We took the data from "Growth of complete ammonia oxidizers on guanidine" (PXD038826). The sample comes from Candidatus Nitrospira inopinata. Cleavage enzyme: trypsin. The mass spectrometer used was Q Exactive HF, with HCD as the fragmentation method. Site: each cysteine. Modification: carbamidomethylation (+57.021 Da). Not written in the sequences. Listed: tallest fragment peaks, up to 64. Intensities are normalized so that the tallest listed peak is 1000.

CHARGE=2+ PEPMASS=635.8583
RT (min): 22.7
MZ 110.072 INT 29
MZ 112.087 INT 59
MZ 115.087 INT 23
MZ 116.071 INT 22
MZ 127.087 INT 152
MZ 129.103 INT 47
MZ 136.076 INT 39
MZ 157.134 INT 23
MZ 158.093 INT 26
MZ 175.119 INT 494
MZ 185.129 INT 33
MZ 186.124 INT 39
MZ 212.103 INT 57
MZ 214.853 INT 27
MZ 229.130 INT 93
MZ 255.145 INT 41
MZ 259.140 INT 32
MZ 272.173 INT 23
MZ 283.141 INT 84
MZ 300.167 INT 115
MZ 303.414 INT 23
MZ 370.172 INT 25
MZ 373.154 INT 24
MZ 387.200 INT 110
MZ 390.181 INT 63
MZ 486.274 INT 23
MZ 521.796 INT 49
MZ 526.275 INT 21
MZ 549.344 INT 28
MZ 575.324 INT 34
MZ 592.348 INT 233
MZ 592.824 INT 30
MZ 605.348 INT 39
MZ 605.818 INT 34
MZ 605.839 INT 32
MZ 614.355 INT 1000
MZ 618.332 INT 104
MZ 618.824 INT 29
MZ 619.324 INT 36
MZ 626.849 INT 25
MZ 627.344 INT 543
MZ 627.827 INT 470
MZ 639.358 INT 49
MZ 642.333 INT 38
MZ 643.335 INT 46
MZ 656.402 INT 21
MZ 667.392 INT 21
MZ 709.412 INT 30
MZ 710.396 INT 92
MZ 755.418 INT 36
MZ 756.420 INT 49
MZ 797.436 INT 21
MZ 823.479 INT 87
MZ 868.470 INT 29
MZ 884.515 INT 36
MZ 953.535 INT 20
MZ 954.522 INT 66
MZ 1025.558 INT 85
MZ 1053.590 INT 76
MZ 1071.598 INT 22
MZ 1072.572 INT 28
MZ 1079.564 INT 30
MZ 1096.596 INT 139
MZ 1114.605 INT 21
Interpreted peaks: 627.344 = p-NH3++, 175.119 = y1, 1096.596 = b10, 300.167 = b3, 387.200 = y3, 229.130 = b2, 823.479 = y7-NH3, 1025.558 = y9-NH3, 283.141 = b3-NH3, 954.522 = y8-NH3, 112.087 = immonium R-NH3, 212.103 = b2-NH3, 639.358 = y5-NH3, 521.796 = y9++, 884.515 = b8, 185.129 = int. LA, 1079.564 = b10-NH3, 709.412 = y6-H2O, 158.093 = y1-NH3, 626.849 = p-H2O++, 370.172 = y3-NH3, 272.173 = a3, 486.274 = y8++, 157.134 = int. LA-CO, 953.535 = y8-H2O
Matches:
1) [Carbamyl]-GKAMLALRPDR, speculative
2) GK[Carbamyl]AMLALRPDR, speculative
These differ only in where the modification sits.
Observed mass: 1269.702 Da